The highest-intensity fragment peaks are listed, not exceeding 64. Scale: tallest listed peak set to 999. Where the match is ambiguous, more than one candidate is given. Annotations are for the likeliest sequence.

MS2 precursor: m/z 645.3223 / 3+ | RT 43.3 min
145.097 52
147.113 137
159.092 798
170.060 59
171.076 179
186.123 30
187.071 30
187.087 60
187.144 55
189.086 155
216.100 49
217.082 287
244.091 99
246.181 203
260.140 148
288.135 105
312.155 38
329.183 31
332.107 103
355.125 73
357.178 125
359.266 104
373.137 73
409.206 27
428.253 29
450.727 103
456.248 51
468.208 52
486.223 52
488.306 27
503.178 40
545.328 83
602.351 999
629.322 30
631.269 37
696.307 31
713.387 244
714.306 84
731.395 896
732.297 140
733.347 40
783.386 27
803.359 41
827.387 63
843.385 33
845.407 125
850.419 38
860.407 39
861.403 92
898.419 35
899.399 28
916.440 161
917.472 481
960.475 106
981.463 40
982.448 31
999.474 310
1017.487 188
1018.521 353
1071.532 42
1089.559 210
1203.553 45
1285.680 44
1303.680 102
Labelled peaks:
147.113  y(1)
246.181  y(2)
359.266  y(3)
488.306  y(4)
545.328  y(5)
602.351  y(6)
731.395  y(7)
917.472  y(8)
1018.521  y(9)
1089.559  y(10)
1303.680  y(12)
217.082  b(2)
332.107  b(3)
503.178  b(5)
631.269  b(6)
845.407  b(8)
916.440  b(9)
1017.487  b(10)
1203.553  b(11)
713.387  y(7)-H2O
450.727  y(8)-NH3^2
1285.680  y(12)-H2O
714.306  b(7)-H2O
827.387  b(8)-H2O
898.419  b(9)-H2O
999.474  b(10)-H2O
189.086  a(2)
186.123  int GK
187.071  int EG
244.091  int EGG
260.140  int TW-CO
288.135  int TW
357.178  int GGEI
373.137  int EGGE
159.092  imm W
Possible peptides:
  TDDNGKTIATWEGGEIVK - 99%
PTMs: none; Elemental formula: C83H132N22O31; Monoisotopic mass: 1932.9429 Da; Mass error: +1.1 ppm; Backbone bonds with an ion: 14 of 17; Neutral mass: 1932.945 Da; Order not shown by the fragments: T1-D2, N4-G5, T7-I8

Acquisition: Source organism: Sordaria macrospora. Recorded for this sample: strain: R19027 (wild type); genotype: wild type; genome: PRJNA391581; material: mycelium; time: 7 days; medium: BMM liquid medium; method: trypsin digestion, pH 8. Cleaved with trypsin.